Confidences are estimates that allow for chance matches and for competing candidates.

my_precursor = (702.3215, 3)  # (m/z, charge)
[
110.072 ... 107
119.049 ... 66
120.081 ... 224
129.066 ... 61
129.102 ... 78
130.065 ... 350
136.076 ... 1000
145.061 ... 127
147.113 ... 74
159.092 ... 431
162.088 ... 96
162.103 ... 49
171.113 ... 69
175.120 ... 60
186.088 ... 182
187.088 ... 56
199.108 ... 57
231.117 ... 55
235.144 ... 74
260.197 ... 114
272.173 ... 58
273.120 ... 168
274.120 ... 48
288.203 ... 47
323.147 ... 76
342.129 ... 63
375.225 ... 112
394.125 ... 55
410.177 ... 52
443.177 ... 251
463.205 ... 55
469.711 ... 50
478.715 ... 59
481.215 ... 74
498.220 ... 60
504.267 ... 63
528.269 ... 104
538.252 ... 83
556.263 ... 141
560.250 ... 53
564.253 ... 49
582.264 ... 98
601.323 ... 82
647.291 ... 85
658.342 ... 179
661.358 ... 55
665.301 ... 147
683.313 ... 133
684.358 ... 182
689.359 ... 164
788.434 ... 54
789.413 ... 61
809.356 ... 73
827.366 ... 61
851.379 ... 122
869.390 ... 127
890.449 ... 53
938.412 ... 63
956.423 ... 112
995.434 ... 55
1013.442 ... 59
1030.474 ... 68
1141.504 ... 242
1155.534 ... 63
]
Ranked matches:
  YDDIEGANYFQQANELSK, 60%
  another sequence or form, 40%
Ions assigned:
[
110.072 ... 107 none
119.049 ... 66 none
120.081 ... 224 imm F
129.066 ... 61 none
129.102 ... 78 y1-H2O
130.065 ... 350 none
136.076 ... 1000 imm Y
145.061 ... 127 none
147.113 ... 74 y1
159.092 ... 431 none
162.088 ... 96 none
162.103 ... 49 none
171.113 ... 69 none
175.120 ... 60 none
186.088 ... 182 none
187.088 ... 56 none
199.108 ... 57 none
231.117 ... 55 none
235.144 ... 74 none
260.197 ... 114 none
272.173 ... 58 none
273.120 ... 168 none
274.120 ... 48 none
288.203 ... 47 none
323.147 ... 76 none
342.129 ... 63 none
375.225 ... 112 none
394.125 ... 55 b3
410.177 ... 52 none
443.177 ... 251 none
463.205 ... 55 none
469.711 ... 50 none
478.715 ... 59 none
481.215 ... 74 none
498.220 ... 60 none
504.267 ... 63 none
528.269 ... 104 none
538.252 ... 83 none
556.263 ... 141 none
560.250 ... 53 none
564.253 ... 49 none
582.264 ... 98 none
601.323 ... 82 none
647.291 ... 85 none
658.342 ... 179 none
661.358 ... 55 y6
665.301 ... 147 none
683.313 ... 133 none
684.358 ... 182 none
689.359 ... 164 none
788.434 ... 54 none
789.413 ... 61 y7
809.356 ... 73 none
827.366 ... 61 none
851.379 ... 122 none
869.390 ... 127 none
890.449 ... 53 none
938.412 ... 63 none
956.423 ... 112 none
995.434 ... 55 none
1013.442 ... 59 none
1030.474 ... 68 none
1141.504 ... 242 none
1155.534 ... 63 none
]

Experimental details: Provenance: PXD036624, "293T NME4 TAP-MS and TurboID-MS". Source species: Homo sapiens. Sample details: strain: HEK293T; material: cells; treatment: bait: NME4. The proteins were cleaved with trypsin. Acquisition: HCD on Q Exactive HF.